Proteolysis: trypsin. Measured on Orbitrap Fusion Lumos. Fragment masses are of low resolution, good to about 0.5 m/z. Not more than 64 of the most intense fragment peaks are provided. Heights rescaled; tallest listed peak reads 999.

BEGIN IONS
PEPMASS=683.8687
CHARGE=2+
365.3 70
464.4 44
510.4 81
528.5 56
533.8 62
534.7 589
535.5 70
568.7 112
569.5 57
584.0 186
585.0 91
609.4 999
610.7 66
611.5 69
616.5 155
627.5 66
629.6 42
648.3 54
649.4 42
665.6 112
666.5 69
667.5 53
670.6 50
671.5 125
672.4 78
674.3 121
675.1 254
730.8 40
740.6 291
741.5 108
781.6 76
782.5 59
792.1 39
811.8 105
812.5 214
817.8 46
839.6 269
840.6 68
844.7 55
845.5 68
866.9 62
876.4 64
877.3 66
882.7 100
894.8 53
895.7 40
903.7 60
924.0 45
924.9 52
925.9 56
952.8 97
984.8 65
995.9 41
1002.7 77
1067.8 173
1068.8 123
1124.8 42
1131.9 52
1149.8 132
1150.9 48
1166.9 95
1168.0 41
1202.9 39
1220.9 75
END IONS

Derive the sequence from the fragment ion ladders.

The precursor's neutral mass is 1365.723 Da, given m/z 683.8687 and charge 2+.

From the C-terminus, the y series, with water plus one proton (19.018) as its origin:
y 365.3: +346.3 = a gap, not read here
y 464.4: +99.1 = V
y 611.5: +147.1 = a gap consistent with F, or M(+15.99)
y 740.6: +129.1 = E
y 839.6: +99.0 = V
y 952.8: +113.2 = L/I
y 1067.8: +115.0 = D
y 1166.9: +99.1 = V
End of the y ladder to MH+: 199.8 = a gap consistent with A + E, or C + P, or L/I + S, or T + V

b series (read from the N-terminus; start 1.007, a proton):
b 528.5: +527.5 = a gap, not read here
b 627.5: +99.0 = V
b 903.7: +276.2 = a gap consistent with E + F, or E + M(+15.99), or L/I + Y
b 1002.7: +99.0 = V
b 1149.8: +147.1 = F
b 1220.9: +71.1 = A
Whole peptide (MH+, less water) minus the last b ion: 127.8 = K/Q

What the steps support is (199.8 Da)VDLVE(147.1 Da)VFA(K/Q); they leave the rest open. Mass does not tell L from I, so L stands for either.

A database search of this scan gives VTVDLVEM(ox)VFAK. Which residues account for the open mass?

Gap 199.8 -> VT (200.116)
Gap 147.1 -> M(ox) (147.035)
Calculated mass 1365.721 Da; observed 1365.723 Da.

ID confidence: 0.99
Marked peaks:
* 365.3 = y3+
* 464.4 = y4+
* 510.4 = b5-H2O+
* 528.5 = b5+
* 534.7 = y9++
* 584.0 = y10++
* 611.5 = y5+
* 627.5 = b6+
* 675.1 = parent-H2O++
* 740.6 = y6+
* 741.5 = y6+ 13C
* 839.6 = y7+
* 840.6 = y7+ 13C
* 903.7 = b8+
* 952.8 = y8+
* 984.8 = b9-H2O+
* 1002.7 = b9+
* 1067.8 = y9+
* 1068.8 = y9+ 13C
* 1131.9 = b10-H2O+
* 1149.8 = b10+
* 1150.9 = b10+ 13C
* 1166.9 = y10+
* 1168.0 = y10+ 13C
* 1202.9 = b11-H2O+
* 1220.9 = b11+